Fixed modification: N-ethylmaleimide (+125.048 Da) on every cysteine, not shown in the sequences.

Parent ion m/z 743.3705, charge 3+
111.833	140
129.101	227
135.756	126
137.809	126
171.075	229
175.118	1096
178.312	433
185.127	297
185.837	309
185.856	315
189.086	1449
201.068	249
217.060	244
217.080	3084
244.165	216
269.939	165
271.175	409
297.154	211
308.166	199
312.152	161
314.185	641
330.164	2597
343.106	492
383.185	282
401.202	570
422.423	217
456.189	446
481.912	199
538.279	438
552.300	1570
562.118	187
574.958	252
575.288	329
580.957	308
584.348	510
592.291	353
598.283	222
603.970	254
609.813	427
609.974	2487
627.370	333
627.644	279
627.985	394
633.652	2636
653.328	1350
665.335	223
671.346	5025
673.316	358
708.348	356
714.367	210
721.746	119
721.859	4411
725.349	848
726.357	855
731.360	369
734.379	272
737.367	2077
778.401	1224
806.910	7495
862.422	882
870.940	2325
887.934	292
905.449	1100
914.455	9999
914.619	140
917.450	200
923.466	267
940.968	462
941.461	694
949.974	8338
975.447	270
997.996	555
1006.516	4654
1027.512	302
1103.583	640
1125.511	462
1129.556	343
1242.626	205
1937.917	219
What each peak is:
175.118,y1
627.370,y5
314.185,y5 2+
1103.583,y9
552.300,y9 2+
609.813,y10 2+
653.328,y11 2+
721.859,y12 2+
778.401,y13 2+
806.910,y14 2+
870.940,y15 2+
914.455,y16 2+
949.974,y17 2+
633.652,y17 3+
1006.516,y18 2+
671.346,y18 3+
217.080,b2
330.164,b3
401.202,b4
673.316,b7
1125.511,b11
862.422,y15-NH3 2+
940.968,y17-H2O 2+
941.461,y17-NH3 2+
997.996,y18-NH3 2+
312.152,b3-H2O
598.283,b6-H2O
905.449,b9-H2O
189.086,a2
737.367,p-H2O 3+
185.127,int. LA
Rank 1: SELASQGIHSDISFEQRPAR (99%)
PTMs: none
Chemical formula: C94H150N30O33
Calculated monoisotopic mass: 2227.0982 Da
Error: -3.8 ppm
Intensity explained: 80%
Bond coverage: 12 of 19
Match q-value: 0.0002
Observed mass: 2227.090 Da

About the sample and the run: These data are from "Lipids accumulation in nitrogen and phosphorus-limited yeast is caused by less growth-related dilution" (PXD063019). The study covers Yarrowia lipolytica and Rhodotorula toruloides. Recorded for this sample: strain: IFO0880; material: cells; method: label-free data-dependent acquisition, Orbitrap Fusion Lumos. Protease for the digest: trypsin. Precursors were fragmented using HCD.